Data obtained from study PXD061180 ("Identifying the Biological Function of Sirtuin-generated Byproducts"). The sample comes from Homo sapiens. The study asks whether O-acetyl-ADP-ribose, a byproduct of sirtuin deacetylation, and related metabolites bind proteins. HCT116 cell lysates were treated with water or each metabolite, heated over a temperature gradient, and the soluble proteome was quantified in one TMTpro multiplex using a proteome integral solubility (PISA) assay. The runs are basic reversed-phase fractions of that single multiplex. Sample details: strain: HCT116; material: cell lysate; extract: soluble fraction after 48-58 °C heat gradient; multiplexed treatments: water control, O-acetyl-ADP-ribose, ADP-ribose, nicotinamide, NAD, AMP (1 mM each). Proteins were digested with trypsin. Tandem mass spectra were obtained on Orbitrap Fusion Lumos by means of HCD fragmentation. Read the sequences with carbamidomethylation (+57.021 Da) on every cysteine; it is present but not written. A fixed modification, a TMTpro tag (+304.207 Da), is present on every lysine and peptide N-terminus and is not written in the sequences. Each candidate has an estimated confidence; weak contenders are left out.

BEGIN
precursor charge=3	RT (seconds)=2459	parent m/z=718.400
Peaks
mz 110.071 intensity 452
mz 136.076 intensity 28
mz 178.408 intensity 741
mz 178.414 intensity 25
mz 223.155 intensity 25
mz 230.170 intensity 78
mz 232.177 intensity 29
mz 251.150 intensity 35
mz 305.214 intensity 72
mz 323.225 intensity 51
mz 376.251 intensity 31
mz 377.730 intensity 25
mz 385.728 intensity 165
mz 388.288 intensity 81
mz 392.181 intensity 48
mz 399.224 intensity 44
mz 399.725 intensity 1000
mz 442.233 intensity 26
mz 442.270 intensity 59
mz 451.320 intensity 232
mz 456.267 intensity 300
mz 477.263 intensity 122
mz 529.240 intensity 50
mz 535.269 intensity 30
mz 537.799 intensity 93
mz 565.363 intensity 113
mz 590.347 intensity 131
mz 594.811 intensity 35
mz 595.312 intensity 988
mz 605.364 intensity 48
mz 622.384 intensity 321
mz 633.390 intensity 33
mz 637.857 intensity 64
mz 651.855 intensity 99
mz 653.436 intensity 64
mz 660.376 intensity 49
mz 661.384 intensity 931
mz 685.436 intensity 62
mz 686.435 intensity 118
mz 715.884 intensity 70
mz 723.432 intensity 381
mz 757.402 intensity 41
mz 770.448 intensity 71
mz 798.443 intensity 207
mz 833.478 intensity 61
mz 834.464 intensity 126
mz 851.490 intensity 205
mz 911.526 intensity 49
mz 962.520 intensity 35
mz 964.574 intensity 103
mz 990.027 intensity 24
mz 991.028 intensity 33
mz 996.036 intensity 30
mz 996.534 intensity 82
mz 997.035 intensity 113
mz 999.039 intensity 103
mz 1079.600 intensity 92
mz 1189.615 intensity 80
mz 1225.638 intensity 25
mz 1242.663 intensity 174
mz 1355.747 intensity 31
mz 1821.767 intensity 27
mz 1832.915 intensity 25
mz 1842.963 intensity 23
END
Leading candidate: GDIAHIYDIQTGNK - 0.99
PTMs: only the fixed ones
Molecular formula: C83[13C]14H155N21[15N]4O29
Calculated mass: 2152.1774 Da
Bond coverage: 12 of 13
From protein: DDB1- and CUL4-associated factor 1 (DCAF1, Q9Y4B6)
Residues: 1197-1210
Species: Homo sapiens
Order taken from the database: G1-D2
Peaks accounted for: b5++ 399.725, b8++ 595.312, b4 661.384, imm H 110.071, y4 723.432, y3 622.384, b6++ 456.267, y1 451.320, b5 798.443, y5 851.490, y8 1242.663, b3 590.347, y5-NH3 834.464, b2 477.263, y2 565.363, y6 964.574, b9++ 651.855, b7++ 537.799, y7 1079.600, b8 1189.615, cleaved tag 305.214, a5 770.448, b10++ 715.884, y5-H2O 833.478, int. HIYD 529.240, b6 911.526, int. IYD 392.181, y3-NH3 605.364, b11-H2O++ 757.402, int. HI 251.150, a4 633.390, y9 1355.747, imm Y 136.076, int. HI-CO 223.155, y8-NH3 1225.638